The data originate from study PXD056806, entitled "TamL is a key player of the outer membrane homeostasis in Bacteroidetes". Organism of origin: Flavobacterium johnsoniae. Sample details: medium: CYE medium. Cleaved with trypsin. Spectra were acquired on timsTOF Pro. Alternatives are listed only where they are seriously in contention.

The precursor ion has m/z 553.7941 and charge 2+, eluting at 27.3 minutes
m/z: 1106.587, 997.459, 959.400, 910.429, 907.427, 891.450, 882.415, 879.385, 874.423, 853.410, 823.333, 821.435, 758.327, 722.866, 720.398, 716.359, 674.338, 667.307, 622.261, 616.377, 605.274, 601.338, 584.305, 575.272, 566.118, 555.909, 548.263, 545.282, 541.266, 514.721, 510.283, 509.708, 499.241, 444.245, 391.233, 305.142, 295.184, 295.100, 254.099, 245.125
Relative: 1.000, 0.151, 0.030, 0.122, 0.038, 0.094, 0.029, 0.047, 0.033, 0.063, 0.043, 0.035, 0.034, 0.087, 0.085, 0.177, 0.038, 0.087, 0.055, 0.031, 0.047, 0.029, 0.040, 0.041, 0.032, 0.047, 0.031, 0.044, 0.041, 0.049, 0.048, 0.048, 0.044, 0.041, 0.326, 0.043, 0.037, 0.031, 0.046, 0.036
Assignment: SKGNTIDPFK [99%]
Modifications: none
Chemical formula: C49H79N13O16
Theoretical neutral mass: 1105.5768 Da
Intensity explained: 55%
Protein match: Isoleucine--tRNA ligase (ileS, A0A1M5S454)
Protein positions: 686-695
Protein's organism: Flavobacterium johnsoniae
Peak annotations: 1106.59 is p; 391.23 is y3; 716.36 is b7; 891.45 is y8; 720.40 is y6; 510.28 is y9^2; 545.28 is p-NH3^2; 584.31 is b6-NH3; 874.42 is y8-NH3; 601.34 is b6